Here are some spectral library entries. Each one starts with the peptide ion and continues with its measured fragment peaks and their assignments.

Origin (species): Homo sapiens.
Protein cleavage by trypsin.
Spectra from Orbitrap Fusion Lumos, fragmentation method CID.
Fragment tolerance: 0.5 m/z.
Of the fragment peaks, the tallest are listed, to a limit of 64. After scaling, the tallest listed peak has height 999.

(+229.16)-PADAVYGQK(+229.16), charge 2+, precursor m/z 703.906
230.29 130
235.23 26
248.23 25
250.26 26
253.21 124
349.04 87
350.02 468
370.16 38 a2
376.05 136 y1
398.14 72 b2
408.97 33
416.17 42
431.02 40
474.05 25
480.00 69
489.12 28
498.04 56
504.11 45 y2
504.93 178
512.06 29
513.10 999 b3
514.06 225 b3 M+1
523.05 410
530.12 25
561.20 232 y3
562.21 53 y3 M+1
584.14 168 b4
585.10 38 b4 M+1
589.11 24
625.04 75
655.27 45 a5
668.02 32
671.54 38
672.45 29
681.16 49
683.08 341 b5
684.31 69
686.15 86
688.14 28
694.66 136 prec-18^2
695.34 182
724.16 298 y4
725.22 79 y4 M+1
818.22 27 a6
823.33 117 y5
824.37 32 y5 M+1
846.26 123 b6
847.28 39 b6 M+1
894.29 917 y6
895.31 279 y6 M+1
903.25 39 b7
1009.32 99 y7
1010.46 36 y7 M+1
1031.24 61 b8
1032.17 72
1049.30 32
1080.28 30
1177.34 162
1178.36 73
1231.38 54
1232.53 46
1248.41 326
1249.36 365
1250.38 144
P(correct): 0.99

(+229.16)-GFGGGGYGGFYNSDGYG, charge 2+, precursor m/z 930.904
490.96 85
497.97 92 y5
537.09 94
548.26 86 b4
595.23 86
605.12 81 b5
612.08 124 y6
741.17 199
757.27 82
758.44 94
764.05 80
775.19 221 y7
783.36 104
798.13 111
802.85 179
803.55 86
811.82 643
814.14 99
825.24 523 b7
826.25 120 b7 M+1
847.53 144
848.36 131
854.16 81
861.79 148
863.43 179
869.27 826
870.34 300
871.02 120
872.66 87
878.22 84
879.43 368
882.25 203 b8
884.38 252
885.22 140
886.64 91
893.41 999
898.56 472
899.26 479
904.36 109
905.44 86
908.18 156
909.00 164
909.92 510
912.97 565
913.82 189
914.87 117
915.88 111
918.65 207
919.33 100
921.77 329 prec-18^2
983.43 178
1036.27 205 y10
1086.52 739 b10
1138.29 83
1148.93 221
1249.29 503 b11
1250.41 329 b11 M+1
1307.38 89
1308.40 120
1363.41 221 b12
1364.38 151 b12 M+1
1450.56 130 b13
1565.54 99 b14
1622.60 155 b15
P(correct): 0.99

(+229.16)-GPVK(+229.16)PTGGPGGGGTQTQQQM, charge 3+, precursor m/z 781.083
261.00 80 y2-17
345.18 167
406.08 123 y3
420.62 378 b4^2
464.00 112
470.81 100
492.13 331
519.95 86 b6^2
551.15 163
561.16 154
573.77 87
576.58 320
579.09 908
597.11 170
634.74 139
641.92 82
653.49 101
680.25 84
682.53 315 b11^2
683.44 166
688.73 402
707.01 91
708.11 109
716.30 167
718.82 100
719.46 87
723.17 144
725.50 813
731.40 764
732.28 95
736.88 99
739.24 150 b13^2
744.49 87
745.84 117
748.69 380
749.71 93
751.09 111
753.28 99
753.98 85
757.86 98
758.69 164
760.04 391
763.17 982 y6
765.83 115
766.70 105
769.18 754
770.26 117
772.18 476
815.99 145
853.83 429 b15^2
854.54 209
887.37 152
904.41 355 b16^2
950.33 93
959.23 195
968.38 860 b17^2
969.16 202
988.24 80
1023.42 172
1032.45 999 b18^2
1033.34 265
1190.72 87
1402.37 127
1501.32 83
P(correct): 0.99